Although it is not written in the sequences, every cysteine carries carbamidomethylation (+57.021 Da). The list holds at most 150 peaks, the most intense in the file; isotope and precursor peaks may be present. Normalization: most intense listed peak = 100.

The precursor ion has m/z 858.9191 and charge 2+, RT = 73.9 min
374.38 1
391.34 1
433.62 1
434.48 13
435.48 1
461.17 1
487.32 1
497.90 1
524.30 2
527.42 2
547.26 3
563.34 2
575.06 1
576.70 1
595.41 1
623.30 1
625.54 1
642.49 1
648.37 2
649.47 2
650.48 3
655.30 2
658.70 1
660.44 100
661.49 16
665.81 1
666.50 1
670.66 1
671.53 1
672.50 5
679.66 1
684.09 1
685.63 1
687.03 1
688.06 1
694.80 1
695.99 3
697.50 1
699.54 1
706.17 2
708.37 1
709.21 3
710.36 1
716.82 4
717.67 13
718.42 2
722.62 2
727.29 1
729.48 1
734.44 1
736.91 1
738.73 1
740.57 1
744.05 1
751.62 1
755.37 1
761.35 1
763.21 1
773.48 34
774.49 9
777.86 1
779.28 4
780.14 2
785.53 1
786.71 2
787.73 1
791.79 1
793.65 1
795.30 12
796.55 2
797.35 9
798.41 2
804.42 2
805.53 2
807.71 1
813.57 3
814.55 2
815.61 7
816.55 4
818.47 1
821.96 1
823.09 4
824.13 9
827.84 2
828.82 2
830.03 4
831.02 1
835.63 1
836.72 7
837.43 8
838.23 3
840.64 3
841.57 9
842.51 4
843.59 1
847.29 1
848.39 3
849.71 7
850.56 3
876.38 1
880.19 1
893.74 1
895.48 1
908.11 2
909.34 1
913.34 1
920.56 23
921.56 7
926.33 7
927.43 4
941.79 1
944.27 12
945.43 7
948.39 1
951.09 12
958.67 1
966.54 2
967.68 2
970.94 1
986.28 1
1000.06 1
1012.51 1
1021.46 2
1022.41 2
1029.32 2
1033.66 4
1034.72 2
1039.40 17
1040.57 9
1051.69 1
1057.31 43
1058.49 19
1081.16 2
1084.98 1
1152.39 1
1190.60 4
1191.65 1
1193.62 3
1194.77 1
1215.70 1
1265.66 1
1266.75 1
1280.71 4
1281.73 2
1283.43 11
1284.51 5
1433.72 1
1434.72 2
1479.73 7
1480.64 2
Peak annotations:
y4: 434.48
y6 +PE: 660.44
y7 +L: 773.48
y8 +F: 920.56
y9 +I: 1033.66
y10 +C: 1193.62
y11 +S: 1280.71
y14^2 +GEY: 815.61
b7: 797.35
b8 +F: 944.27
b9 +L: 1057.31
b13: 1479.73
b7-H2O: 779.28
b8-H2O: 926.33
b9-H2O: 1039.40
y4+i: 435.48
y6+i: 661.49
y7+i: 774.49
b7-H2O+i: 780.14
b7+i: 798.41
y8+i: 921.56
b8-H2O+i: 927.43
b8+i: 945.43
y9+i: 1034.72
b9-H2O+i: 1040.57
b9+i: 1058.49
y10+i: 1194.77
y11+i: 1281.73
b13+i: 1480.64
Interpretation: SGEYSCIFLPEPVGR[Label:13C(6)]
Certainty: secure
PTMs: a heavy SILAC label on R15; Theoretical neutral mass: 1715.8284 Da; Precursor error: -2.8 ppm; Intensity explained: 58%; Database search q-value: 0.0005; Species: Mus musculus

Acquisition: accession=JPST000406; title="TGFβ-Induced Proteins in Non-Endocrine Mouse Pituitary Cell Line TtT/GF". Sample source (organism): Mus musculus. Experimental condition: strain: TtT/GF; material: cultured cells; silac mix: vehicle (light) and TGFβ (heavy); fraction: fraction 5. Proteins were cut into peptides with trypsin. Recorded on LTQ Orbitrap. Expect fragment mass errors of up to 0.5 m/z.